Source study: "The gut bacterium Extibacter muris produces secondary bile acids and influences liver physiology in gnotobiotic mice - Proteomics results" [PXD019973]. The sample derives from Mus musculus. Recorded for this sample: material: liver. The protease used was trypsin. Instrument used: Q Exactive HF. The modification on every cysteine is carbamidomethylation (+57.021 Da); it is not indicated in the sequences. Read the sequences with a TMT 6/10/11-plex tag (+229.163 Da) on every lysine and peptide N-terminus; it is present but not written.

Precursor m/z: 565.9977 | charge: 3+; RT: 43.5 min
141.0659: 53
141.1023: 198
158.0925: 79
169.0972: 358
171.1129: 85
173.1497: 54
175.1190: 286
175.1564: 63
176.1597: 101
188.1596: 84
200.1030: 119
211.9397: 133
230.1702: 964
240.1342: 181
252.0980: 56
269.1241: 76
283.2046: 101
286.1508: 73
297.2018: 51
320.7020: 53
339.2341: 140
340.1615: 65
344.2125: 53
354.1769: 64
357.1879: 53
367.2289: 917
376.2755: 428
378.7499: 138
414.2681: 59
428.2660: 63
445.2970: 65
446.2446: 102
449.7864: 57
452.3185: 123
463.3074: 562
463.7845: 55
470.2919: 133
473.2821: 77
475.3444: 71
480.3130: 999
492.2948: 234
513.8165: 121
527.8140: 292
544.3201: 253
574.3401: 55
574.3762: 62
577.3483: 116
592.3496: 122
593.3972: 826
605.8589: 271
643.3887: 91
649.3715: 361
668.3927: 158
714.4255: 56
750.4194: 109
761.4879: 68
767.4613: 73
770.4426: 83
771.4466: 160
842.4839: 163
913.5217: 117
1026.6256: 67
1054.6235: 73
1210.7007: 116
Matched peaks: 480.3130 is b2; 230.1702 is whole tag; 367.2289 is b1; 593.3972 is b3; 463.3074 is y2; 376.2755 is y1; 649.3715 is y4; 169.0972 is int. PA; 141.1023 is int. PA-CO; 240.1342 is int. PAA; 339.2341 is a1; 452.3185 is a2; 592.3496 is y3; 750.4194 is y5; 761.4879 is b5; 445.2970 is y2-H2O; 354.1769 is int. PAAN; 574.3401 is y3-H2O; 297.2018 is b3 2+
Best hit: HLIPAANTGESK
Match probability: 99%
Other candidates: none close
Modifications: only the fixed ones; Chemical formula: C69[13C]8H128N18[15N]2O22; Theoretical neutral mass: 1694.9721 Da; Error: -0.5 ppm; Explained intensity: 58%; Cleavages seen: 9 of 11; Protein match: 14-3-3 protein epsilon (Ywhae, P62259); Taxon: Mus musculus; Measured neutral mass: 1694.971 Da